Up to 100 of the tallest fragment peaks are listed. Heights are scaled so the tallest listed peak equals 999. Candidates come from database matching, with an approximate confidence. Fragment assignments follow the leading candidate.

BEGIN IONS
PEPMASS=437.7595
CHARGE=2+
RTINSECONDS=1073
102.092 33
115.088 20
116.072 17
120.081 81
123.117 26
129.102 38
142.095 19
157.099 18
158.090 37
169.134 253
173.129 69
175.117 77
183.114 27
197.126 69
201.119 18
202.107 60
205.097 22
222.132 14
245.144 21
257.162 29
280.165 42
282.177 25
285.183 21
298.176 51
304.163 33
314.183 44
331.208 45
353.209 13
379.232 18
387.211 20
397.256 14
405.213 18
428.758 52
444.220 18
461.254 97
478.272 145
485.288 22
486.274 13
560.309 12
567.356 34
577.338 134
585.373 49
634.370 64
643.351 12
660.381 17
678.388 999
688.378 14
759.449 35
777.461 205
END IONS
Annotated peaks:
y1 +R 175.12
y3 +GV 331.21
y4 +F 478.27
y5 +V 577.34
y6 +T 678.39
y7 +V 777.46
b2 +PV 197.13
b3 +T 298.18
y1-NH3 158.09
y2-NH3 257.16
y3-NH3 314.18
y4-NH3 461.25
y5-NH3 560.31
y6-H2O 660.38
y7-H2O 759.45
b3-H2O 280.17
b4-H2O 379.23
a2 169.13
p-H2O++ 428.76
int VT-CO 173.13
int VT 201.12
int FG 205.10
int VFG 304.16
int TVFG 405.21
F immonium 120.08
Candidates: {"PVTVFGVR": "99%"}
Modifications: none; Chemical formula: C41H67N11O10; Precursor error: -3.2 ppm; Backbone bonds with an ion: 6 of 7; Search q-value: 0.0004

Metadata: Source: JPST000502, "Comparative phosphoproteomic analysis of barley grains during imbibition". Conditions of this sample: organism: Hordeum vulgare; strain: Golden Promise; material: embryo; extract: phosphopeptide enrichment (HAMMOC, titania). Proteins were subjected to digestion with trypsin. These spectra were measured on TripleTOF 5600.